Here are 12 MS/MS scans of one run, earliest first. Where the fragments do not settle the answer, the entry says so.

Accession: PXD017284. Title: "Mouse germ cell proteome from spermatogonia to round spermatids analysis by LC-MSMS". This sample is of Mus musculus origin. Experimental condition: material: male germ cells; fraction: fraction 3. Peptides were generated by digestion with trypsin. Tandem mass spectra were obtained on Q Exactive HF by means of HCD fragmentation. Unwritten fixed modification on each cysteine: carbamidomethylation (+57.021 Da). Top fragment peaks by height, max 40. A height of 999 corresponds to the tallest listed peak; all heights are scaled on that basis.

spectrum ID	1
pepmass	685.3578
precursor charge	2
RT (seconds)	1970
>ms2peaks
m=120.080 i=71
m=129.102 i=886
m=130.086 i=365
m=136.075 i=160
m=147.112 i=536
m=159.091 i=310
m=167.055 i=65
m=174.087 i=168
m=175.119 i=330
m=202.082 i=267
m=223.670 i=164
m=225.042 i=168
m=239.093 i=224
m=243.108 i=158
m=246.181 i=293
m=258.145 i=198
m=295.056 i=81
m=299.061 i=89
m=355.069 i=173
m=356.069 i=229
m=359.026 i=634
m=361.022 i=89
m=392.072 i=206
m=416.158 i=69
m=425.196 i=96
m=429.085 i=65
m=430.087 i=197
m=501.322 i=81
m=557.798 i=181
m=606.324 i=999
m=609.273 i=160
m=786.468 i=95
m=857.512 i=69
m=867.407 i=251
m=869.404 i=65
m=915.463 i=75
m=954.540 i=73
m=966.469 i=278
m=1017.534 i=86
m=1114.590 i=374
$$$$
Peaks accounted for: 129.102 [y1-H2O]; 130.086 [y1-NH3]; 147.112 [y1]; 246.181 [y2]; 258.145 [internal TVG]; 416.158 [internal PCAS]; 557.798 [y11 2+]; 606.324 [y12 2+]; 786.468 [y8]; 857.512 [y9]; 1017.534 [y10]; 1114.590 [y11]
Possible identities:
* SAPPCASPTVGVVK [secure, 99%]
Elemental formula: C59H100N16O19S
From protein: C2 domain-containing protein 5 (C2cd5, Q7TPS5)
Position in protein: 880-893

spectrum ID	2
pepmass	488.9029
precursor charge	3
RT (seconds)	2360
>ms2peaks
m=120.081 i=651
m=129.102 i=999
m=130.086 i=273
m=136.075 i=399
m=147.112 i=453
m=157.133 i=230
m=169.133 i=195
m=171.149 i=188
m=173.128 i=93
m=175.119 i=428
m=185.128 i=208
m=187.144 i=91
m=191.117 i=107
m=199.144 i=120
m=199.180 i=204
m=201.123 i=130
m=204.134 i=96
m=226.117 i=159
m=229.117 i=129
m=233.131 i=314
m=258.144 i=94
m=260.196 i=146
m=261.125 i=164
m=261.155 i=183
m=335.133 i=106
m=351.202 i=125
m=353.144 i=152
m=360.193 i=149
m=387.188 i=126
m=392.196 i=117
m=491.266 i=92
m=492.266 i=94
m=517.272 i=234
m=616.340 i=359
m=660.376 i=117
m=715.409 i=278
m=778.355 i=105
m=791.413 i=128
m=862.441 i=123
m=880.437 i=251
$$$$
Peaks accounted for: 120.081 [immonium F]; 129.102 [y1-H2O]; 130.086 [y1-NH3]; 136.075 [immonium Y]; 147.112 [y1]; 187.144 [a2]; 204.134 [y2]; 351.202 [y3]
Possible identities:
* ITDSYKQYDFGK [probable, 90%]
Elemental formula: C67H97N15O22
From protein: Isoleucine--tRNA ligase, mitochondrial (Iars2, Q8BIJ6)
Position in protein: 770-781

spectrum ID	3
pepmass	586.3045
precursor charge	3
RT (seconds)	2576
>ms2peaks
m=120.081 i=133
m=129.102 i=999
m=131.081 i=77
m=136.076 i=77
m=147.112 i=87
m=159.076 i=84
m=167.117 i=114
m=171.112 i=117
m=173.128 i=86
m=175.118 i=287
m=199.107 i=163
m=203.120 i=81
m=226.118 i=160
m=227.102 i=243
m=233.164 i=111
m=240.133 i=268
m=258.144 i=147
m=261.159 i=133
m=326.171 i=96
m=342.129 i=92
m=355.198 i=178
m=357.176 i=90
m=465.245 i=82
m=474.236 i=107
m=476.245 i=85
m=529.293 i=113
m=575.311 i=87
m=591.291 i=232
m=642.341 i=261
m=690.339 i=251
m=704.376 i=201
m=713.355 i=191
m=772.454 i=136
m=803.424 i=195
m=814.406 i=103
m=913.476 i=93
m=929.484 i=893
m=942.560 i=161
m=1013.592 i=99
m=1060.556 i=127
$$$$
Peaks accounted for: 175.118 [y1]; 342.129 [internal DPE]; 355.198 [internal PEK]; 465.245 [y8 2+]; 474.236 [b4]; 529.293 [y9 2+]; 591.291 [y5]; 642.341 [y11 2+]; 704.376 [y6]; 929.484 [y8]
Possible identities:
* KMVDPEKPQLGMIDR [probable, 90%]
Elemental formula: C75H129N21O23S2
From protein: Poly [ADP-ribose] polymerase 1 (Parp1, P11103)
Position in protein: 142-156

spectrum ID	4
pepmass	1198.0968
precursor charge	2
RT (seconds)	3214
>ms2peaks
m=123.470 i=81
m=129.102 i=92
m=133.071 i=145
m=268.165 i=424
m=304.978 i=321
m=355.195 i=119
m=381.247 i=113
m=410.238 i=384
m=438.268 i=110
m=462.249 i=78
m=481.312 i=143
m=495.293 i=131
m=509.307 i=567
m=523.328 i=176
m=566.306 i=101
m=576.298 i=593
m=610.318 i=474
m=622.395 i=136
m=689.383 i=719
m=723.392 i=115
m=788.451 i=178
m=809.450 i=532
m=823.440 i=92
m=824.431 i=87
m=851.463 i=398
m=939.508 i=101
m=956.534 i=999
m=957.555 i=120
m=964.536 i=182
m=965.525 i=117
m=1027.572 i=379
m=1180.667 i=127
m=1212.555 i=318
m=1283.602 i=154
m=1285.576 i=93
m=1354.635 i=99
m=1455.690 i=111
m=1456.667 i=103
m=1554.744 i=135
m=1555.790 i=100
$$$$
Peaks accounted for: 129.102 [y1-H2O]; 355.195 [b4]; 809.450 [y8]; 823.440 [b9-H2O]; 1212.555 [y12]; 1283.602 [y13]; 1354.635 [y14]; 1455.690 [y15]; 1554.744 [y16]
Possible identities:
* SPGLSQATVVTAAGDACPPQGVSPK [probable, 90%]
Elemental formula: C101H167N29O36S
From protein: TBC1 domain family member 10A (Tbc1d10a, P58802)
Position in protein: 445-469

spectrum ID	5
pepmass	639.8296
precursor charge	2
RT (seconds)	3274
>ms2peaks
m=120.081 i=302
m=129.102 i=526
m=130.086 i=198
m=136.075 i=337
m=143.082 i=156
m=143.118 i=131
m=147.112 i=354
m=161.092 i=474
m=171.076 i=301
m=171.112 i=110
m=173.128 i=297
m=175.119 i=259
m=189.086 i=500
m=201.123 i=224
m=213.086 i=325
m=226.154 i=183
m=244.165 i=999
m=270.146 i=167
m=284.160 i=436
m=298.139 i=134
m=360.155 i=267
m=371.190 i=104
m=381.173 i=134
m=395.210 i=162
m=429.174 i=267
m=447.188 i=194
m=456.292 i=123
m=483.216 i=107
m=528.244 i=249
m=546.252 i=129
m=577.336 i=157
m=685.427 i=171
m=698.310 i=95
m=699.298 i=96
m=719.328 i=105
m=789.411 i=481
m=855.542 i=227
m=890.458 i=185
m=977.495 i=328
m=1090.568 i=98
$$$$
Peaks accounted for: 120.081 [immonium F]; 129.102 [y1-H2O]; 130.086 [y1-NH3]; 147.112 [y1]; 161.092 [a2]; 171.076 [b2-H2O]; 173.128 [internal SL-CO]; 189.086 [b2]; 201.123 [internal SL]; 213.086 [internal PD]; 226.154 [y2-H2O]; 244.165 [y2]; 284.160 [b3-H2O]; 360.155 [internal PDF]; 371.190 [b4-H2O]; 395.210 [y7 2+]; 447.188 [internal PDFS]; 546.252 [internal PDFSV]; 577.336 [y5]; 789.411 [y7]; 890.458 [y8]; 977.495 [y9]; 1090.568 [y10]
Possible identities:
* TSLSTPDFSVPK [secure, 99%]
Elemental formula: C57H91N13O20
From protein: Synaptonemal complex protein 2 (Sycp2, Q9CUU3)
Position in protein: 1309-1320

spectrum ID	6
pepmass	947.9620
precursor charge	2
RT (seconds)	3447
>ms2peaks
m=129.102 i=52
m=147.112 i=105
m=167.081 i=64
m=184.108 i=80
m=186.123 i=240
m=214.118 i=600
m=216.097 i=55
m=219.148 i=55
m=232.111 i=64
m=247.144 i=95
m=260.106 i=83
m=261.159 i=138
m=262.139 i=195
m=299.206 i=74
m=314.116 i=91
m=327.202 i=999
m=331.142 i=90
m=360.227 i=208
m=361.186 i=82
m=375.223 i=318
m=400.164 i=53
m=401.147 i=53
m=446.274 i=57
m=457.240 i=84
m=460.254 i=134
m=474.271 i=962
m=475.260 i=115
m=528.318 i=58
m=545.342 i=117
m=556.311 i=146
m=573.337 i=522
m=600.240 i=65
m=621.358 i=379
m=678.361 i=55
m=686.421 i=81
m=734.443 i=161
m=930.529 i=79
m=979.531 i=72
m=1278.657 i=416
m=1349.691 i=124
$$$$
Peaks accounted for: 129.102 [y1-H2O]; 147.112 [y1]; 232.111 [a2]; 260.106 [b2]; 314.116 [b3-NH3]; 331.142 [b3]; 400.164 [b4-H2O]; 401.147 [b4-NH3]; 600.240 [b6-NH3]; 678.361 [y6]; 979.531 [y9]; 1278.657 [y12]; 1349.691 [y13]
Possible identities:
* QMASQAPAMSTLTESTLK [probable, 90%]
Elemental formula: C78H135N21O29S2
From protein: Nuclear pore complex protein Nup214 (Nup214, Q80U93)
Position in protein: 1106-1123

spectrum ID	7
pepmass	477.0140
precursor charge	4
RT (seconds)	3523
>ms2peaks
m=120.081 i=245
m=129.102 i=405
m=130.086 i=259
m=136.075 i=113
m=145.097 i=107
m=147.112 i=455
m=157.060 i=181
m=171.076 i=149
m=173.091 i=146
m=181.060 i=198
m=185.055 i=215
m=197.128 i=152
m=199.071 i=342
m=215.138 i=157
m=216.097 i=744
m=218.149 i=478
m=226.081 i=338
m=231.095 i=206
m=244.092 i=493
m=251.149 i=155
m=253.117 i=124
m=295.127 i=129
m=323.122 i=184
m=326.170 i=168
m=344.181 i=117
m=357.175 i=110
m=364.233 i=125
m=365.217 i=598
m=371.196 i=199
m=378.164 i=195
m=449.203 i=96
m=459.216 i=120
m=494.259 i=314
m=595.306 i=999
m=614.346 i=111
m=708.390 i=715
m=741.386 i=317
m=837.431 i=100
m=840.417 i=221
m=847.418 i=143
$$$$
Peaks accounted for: 251.149 [b2]; 364.233 [b3]; 371.196 [y6 2+]; 741.386 [y6]; 837.431 [y7-NH3]
Possible identities:
* LHLLSSVTAELPEDKPR [uncertain, 50%]
* something else [uncertain, 50%]

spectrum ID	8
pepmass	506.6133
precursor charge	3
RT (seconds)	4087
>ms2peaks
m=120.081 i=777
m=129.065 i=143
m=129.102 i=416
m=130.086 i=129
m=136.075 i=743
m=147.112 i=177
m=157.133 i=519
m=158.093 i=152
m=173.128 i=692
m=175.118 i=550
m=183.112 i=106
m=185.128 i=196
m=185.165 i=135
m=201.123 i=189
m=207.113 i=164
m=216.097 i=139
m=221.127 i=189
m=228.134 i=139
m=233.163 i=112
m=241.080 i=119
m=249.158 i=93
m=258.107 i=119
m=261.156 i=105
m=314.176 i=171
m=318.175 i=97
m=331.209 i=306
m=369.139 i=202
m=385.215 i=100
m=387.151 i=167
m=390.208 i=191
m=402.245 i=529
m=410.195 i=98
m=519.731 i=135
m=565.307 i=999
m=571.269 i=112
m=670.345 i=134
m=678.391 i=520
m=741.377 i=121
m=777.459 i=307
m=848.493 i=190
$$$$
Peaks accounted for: 120.081 [immonium F]; 129.102 [y1-H2O]; 130.086 [y1-NH3]; 147.112 [y1]; 261.156 [y2]; 741.377 [b6]; 777.459 [y6]
Possible identities:
* QQLEELQLFKNK [probable, 90%]
Elemental formula: C68H112N18O21
From protein: Pseudouridylate synthase 7 homolog (Pus7, Q91VU7)
Position in protein: 176-187

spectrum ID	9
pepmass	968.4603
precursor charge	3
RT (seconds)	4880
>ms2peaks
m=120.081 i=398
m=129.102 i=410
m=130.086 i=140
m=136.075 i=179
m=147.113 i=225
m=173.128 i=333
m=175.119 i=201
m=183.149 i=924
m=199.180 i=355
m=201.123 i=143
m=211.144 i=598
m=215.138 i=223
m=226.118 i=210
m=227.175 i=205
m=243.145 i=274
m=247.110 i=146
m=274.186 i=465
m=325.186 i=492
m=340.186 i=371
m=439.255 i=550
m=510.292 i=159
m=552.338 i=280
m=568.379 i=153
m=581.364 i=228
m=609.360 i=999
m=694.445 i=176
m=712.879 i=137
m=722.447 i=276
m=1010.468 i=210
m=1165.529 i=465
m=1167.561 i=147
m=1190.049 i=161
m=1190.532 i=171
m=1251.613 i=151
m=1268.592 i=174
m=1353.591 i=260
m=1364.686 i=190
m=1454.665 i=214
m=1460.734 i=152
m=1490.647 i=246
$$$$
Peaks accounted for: 120.081 [immonium F]; 136.075 [immonium Y]; 173.128 [a2]; 175.119 [y1]; 201.123 [b2]; 274.186 [y2]; 325.186 [internal PIN]; 1165.529 [y10]; 1353.591 [y12]; 1490.647 [y13]
Possible identities:
* SLPINPDDLYVSVHGMPFSAMENDVR [probable, 90%]
Elemental formula: C127H195N33O41S2

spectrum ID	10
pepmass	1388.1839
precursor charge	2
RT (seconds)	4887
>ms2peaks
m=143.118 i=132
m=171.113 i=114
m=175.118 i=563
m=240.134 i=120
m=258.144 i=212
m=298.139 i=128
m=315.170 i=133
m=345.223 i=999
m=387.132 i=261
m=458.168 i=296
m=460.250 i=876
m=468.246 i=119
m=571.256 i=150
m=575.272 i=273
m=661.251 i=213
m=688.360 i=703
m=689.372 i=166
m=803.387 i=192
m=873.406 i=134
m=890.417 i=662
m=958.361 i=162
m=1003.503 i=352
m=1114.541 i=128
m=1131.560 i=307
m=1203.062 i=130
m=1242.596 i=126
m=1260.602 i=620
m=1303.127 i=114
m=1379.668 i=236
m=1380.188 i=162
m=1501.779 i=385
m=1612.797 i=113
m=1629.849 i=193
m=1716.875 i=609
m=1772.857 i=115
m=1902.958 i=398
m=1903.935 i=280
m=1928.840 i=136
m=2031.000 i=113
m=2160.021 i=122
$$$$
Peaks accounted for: 143.118 [a2]; 171.113 [b2]; 175.118 [y1]; 240.134 [b3-H2O]; 258.144 [b3]; 345.223 [y3]; 460.250 [y4]; 468.246 [b5-NH3]; 575.272 [y5]; 688.360 [y6]; 803.387 [y7]; 873.406 [b8]; 890.417 [y8]; 1003.503 [y9]; 1114.541 [y10-NH3]; 1131.560 [y10]; 1203.062 [y20 2+]; 1242.596 [y11-H2O]; 1260.602 [y11]; 1303.127 [y22 2+]; 1379.668 [p-NH3 2+]; 1501.779 [y13]; 1629.849 [y14]; 1716.875 [y15]; 1772.857 [b15]; 1902.958 [y16]; 2031.000 [y17]
Possible identities:
* GISLNMEQWSQLKEQISDIDDAVR [secure, 99%]
Elemental formula: C118H191N33O42S
From protein: Activated RNA polymerase II transcriptional coactivator p15 (Sub1, P11031)
Position in protein: 102-125

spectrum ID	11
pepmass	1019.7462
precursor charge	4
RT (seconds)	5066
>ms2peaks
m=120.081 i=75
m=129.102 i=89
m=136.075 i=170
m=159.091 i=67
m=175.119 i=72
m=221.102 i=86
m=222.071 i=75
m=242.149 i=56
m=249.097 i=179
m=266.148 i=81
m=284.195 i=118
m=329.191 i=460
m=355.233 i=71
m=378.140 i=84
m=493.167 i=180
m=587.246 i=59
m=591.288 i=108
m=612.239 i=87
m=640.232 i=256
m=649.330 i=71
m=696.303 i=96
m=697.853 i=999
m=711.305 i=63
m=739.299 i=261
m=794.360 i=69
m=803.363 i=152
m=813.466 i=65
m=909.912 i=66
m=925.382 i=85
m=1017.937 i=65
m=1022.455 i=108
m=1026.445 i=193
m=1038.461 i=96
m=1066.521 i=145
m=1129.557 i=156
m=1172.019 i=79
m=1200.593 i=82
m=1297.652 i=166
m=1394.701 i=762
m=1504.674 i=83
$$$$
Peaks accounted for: 120.081 [immonium F]; 136.075 [immonium Y]; 159.091 [immonium W]; 175.119 [y1]; 221.102 [a2]; 242.149 [internal AGL]; 249.097 [b2]; 266.148 [internal PPA]; 284.195 [internal GLI]; 329.191 [y3]; 355.233 [internal AGLI]; 378.140 [b3]; 493.167 [b4]; 591.288 [y5]; 612.239 [a5]; 640.232 [b5]; 649.330 [y12 2+]; 696.303 [b11 2+]; 697.853 [y13 2+]; 711.305 [a6]; 739.299 [b6]; 794.360 [b13-H2O 2+]; 803.363 [y7]; 909.912 [b15-NH3 2+]; 925.382 [b7]; 1017.937 [b17-NH3 2+]; 1026.445 [b17 2+]; 1038.461 [b8]; 1129.557 [y10]; 1172.019 [b20 2+]; 1200.593 [y11]; 1297.652 [y12]; 1394.701 [y13]; 1504.674 [b12]
Possible identities:
* (-17.03)-QHEDFVWLHDTLTETTDYAGLIIPPAPTKPDFDGPR [secure, 99%]
Elemental formula: C187H271N45O58
From protein: Sorting nexin-5 (Snx5, Q9D8U8)
Position in protein: 68-103

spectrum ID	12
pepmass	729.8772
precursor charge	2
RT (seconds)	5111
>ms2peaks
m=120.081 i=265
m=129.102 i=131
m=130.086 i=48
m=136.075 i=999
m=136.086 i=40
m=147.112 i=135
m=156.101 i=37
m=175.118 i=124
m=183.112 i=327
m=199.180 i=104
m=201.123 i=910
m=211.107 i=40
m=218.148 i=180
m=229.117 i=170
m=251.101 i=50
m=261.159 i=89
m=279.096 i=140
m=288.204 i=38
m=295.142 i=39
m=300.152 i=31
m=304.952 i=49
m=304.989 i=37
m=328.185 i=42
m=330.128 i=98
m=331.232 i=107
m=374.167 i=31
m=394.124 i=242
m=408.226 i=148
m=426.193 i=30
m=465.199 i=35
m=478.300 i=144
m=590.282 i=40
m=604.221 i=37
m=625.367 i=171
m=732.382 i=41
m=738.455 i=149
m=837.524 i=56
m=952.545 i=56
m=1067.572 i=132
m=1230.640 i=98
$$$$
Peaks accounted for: 120.081 [immonium F]; 129.102 [y1-H2O]; 130.086 [y1-NH3]; 136.075 [immonium Y]; 147.112 [y1]; 201.123 [a2]; 211.107 [b2-H2O]; 218.148 [y2]; 229.117 [b2]; 251.101 [internal YD-CO]; 261.159 [internal LF]; 279.096 [internal YD]; 295.142 [internal FF]; 328.185 [internal DVL]; 330.128 [internal DDV]; 331.232 [y3]; 374.167 [b3-H2O]; 394.124 [internal YDD]; 408.226 [internal LFF]; 478.300 [y4]; 604.221 [b5-H2O]; 625.367 [y5]; 738.455 [y6]; 837.524 [y7]; 952.545 [y8]; 1067.572 [y9]; 1230.640 [y10]
Possible identities:
* EVYDDVLFFLAK [secure, 99%]
Elemental formula: C71H103N13O20
From protein: Pre-mRNA-processing factor 40 homolog B (Prpf40b, Q80W14)
Position in protein: 389-400